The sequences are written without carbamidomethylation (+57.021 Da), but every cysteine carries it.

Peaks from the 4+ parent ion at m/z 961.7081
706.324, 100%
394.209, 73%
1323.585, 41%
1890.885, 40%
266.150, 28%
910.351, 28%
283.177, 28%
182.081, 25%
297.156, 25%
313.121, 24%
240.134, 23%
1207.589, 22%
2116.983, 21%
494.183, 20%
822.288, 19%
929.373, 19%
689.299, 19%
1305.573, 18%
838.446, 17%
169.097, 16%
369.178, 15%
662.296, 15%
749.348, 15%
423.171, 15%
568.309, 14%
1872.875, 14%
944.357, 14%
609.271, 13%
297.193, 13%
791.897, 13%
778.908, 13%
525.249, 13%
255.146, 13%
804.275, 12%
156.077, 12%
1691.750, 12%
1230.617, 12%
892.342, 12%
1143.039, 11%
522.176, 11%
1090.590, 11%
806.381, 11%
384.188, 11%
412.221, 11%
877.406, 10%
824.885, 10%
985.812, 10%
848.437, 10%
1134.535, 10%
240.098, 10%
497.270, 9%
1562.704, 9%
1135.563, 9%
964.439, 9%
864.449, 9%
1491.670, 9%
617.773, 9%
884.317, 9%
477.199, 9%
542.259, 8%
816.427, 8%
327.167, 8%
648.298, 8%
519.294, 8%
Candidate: KDFKDDGASSGGSAPAAEKAPEPAKPAASSQPSPPAQMY
Confidence: 90%
Monoisotopic mass: 3842.8057 Da | Precursor mass error: -0.6 ppm | Matched intensity: 64% | Bond coverage: 15 of 38 | Protein match: Dihydrolipoyllysine-residue acetyltransferase component of pyruvate dehydrogenase complex, mitochondrial (dlat-1, Q19749) | Protein positions: 163-201 | Protein's organism: Caenorhabditis elegans | Observed mass: 3842.803 Da
What each peak is: internal AP (169.097), y1 (182.081), internal APA (240.134), internal PPA (266.150), internal PAQ (297.156), internal KAP (297.193), y2 (313.121), internal SAPA (327.167), internal PAAE (369.178), internal PPAQ (394.209), y3-H2O (423.171), internal PAAEK (497.270), b4 (519.294), internal PPAQM (525.249), internal PAASSQ (542.259), internal PAAEKA (568.309), y5 (609.271), b13-H2O++ (617.773), b14++ (662.296), y6-NH3 (689.299), y6 (706.324), b6 (749.348), b8 (877.406), b9 (964.439), b24-NH3++ (1134.535), b24++ (1143.039), b14-H2O (1305.573), b14 (1323.585), b16 (1491.670), b17 (1562.704), b18 (1691.750), b20-H2O (1872.875), b20 (1890.885), b22 (2116.983)

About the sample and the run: Organism(s): Caenorhabditis elegans. Sample conditions: strain: syp-4::ha(ie29); gfp::cosa-1(meIs8); genotype: HA-tagged SYP-4, GFP-tagged COSA-1; material: meiotic nuclei from germline; time: young adult (48 hours after L1); medium: peptone-enriched nematode growth medium with E. coli OP50; treatment: bait: anti-HA antibody (SYP-4::HA); extract: anti-HA immunoprecipitation, in-gel digestion. Digestion of the proteins employed chymotrypsin.